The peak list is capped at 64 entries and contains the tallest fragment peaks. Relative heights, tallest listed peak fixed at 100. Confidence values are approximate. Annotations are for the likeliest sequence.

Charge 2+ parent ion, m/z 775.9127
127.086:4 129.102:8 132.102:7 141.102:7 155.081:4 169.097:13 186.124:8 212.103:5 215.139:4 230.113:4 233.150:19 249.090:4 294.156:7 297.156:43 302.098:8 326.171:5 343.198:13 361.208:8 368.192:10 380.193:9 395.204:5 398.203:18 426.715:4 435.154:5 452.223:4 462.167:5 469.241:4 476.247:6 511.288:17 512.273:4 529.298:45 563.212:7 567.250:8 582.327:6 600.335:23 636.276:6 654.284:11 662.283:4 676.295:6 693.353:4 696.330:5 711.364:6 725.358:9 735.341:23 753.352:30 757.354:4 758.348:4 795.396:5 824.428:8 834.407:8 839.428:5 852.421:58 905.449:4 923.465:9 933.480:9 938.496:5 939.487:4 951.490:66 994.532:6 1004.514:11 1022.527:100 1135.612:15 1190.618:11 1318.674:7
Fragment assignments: b11 at 1022.53, b10 at 951.49, b9 at 852.42, y5 at 529.30, internal PAQ at 297.16, b8 at 753.35, b8-H2O at 735.34, y6 at 600.34, y2 at 233.15, internal PAQT at 398.20, y5-H2O at 511.29, internal AP at 169.10, y3-H2O at 343.20, b7 at 654.28, b11-H2O at 1004.51, b13 at 1190.62, internal APAQ at 368.19, b10-H2O at 933.48, a8 at 725.36, y3 at 361.21, a2 at 129.10, a9 at 824.43, b6 at 567.25, b9-H2O at 834.41, b3 at 294.16, internal AP-CO at 141.10, y1 at 132.10, b14 at 1318.67, a11 at 994.53, y6-H2O at 582.33, b7-H2O at 636.28, b10^2+ at 476.25, b4 at 395.20, internal QT-H2O at 212.10, y2-H2O at 215.14, internal QT at 230.11, y5-NH3 at 512.27, b9^2+ at 426.72, b5 at 452.22
Leading candidate: GVHTGDSVVVAPAQTL (0.99)
Elemental formula: C67H111N19O23
Monoisotopic mass: 1549.8100 Da
Error: +0.5 ppm
Matched intensity: 82%
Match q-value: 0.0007
Protein: Carbamoyl-phosphate synthase [ammonia], mitochondrial (CPS1, P31327)
Species: Homo sapiens

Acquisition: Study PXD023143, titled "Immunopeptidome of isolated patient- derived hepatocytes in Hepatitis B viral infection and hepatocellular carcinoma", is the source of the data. Sample: Homo sapiens. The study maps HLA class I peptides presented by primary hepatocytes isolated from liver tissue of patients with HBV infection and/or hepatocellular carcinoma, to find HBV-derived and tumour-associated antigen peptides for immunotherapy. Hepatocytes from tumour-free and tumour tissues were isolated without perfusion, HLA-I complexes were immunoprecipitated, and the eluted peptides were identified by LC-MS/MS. Sample conditions: extract: HLA-I bound peptides (immunoprecipitation). The peptides were not produced by a protease digestion step. Acquired on Orbitrap Fusion Lumos with HCD.